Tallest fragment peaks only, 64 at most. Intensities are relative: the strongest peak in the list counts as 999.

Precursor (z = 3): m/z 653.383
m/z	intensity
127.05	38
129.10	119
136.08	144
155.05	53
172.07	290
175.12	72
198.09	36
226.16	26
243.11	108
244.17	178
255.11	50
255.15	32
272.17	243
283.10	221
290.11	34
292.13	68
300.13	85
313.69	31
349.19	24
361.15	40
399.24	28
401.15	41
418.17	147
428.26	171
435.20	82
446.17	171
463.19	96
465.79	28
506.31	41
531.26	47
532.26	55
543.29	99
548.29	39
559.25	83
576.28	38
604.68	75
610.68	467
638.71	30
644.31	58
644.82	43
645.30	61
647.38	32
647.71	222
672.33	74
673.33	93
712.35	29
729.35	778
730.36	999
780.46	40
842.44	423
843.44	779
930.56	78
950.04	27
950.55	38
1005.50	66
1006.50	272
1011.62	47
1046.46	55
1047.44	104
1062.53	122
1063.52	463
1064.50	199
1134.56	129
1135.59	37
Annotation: {"129.10": "y1-H2O", "136.08": "immonium Y", "313.69": "b5^2", "399.24": "b3", "647.38": "precursor-H2O^3", "647.71": "precursor-NH3^3", "780.46": "y15^2"}
Peptide call: RIEARPTAAALYGTALRK, 60%; alternatively something unlisted, 40%
Looks chimeric with: GNAGYIGEDGVPR (2+), giving b2 172.07, y1 175.12, b3 243.11, y2 272.17, b4 300.13, y4 428.26, b5 463.19, y5 543.29, b6 576.28, y6 672.33, y7 729.35, y8 842.44, y9 1005.50, y10 1062.53

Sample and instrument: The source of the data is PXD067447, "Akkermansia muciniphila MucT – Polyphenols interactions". Sampled organism(s): Akkermansia muciniphila ATCC BAA-835. The sample: strain: MucT (ATCC BAA-835); material: cells; medium: basal medium; treatment: vehicle control; time: 21 h. Proteolysis: trypsin. Spectra from Orbitrap Exploris 480, fragmentation method HCD.